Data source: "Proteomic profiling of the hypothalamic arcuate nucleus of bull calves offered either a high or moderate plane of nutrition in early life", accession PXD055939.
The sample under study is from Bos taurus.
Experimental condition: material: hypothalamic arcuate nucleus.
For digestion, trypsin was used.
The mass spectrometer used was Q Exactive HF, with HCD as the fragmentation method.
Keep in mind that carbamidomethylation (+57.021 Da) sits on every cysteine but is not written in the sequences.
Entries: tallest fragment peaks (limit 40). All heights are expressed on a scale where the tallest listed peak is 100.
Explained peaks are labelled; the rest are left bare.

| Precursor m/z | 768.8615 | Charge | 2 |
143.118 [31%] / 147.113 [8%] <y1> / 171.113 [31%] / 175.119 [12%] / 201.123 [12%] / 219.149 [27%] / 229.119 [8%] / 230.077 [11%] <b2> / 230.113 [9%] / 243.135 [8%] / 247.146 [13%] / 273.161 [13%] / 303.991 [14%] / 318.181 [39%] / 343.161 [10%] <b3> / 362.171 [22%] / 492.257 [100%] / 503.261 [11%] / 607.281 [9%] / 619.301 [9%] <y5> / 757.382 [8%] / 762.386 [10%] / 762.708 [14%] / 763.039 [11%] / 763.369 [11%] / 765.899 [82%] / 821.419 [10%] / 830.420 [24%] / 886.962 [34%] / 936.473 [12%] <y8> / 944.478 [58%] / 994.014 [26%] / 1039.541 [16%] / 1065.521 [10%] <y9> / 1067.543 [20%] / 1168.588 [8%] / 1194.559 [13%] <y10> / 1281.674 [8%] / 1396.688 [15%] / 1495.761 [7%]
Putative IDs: {"NDLEEAFVHFMGK": "90%"}
Mods: none
Elemental formula: C69H101N17O21S
Monoisotopic mass: 1535.7079 Da
Error: +0.4 ppm
Matched intensity: 9%
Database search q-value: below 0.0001
Protein match: ADP-dependent glucokinase (ADPGK, A2VE47)
Location: 113-125
Organism: Bos taurus
Observed mass: 1535.708 Da
Stretches of unproven order: N1-D2, A6-V8, H9-G12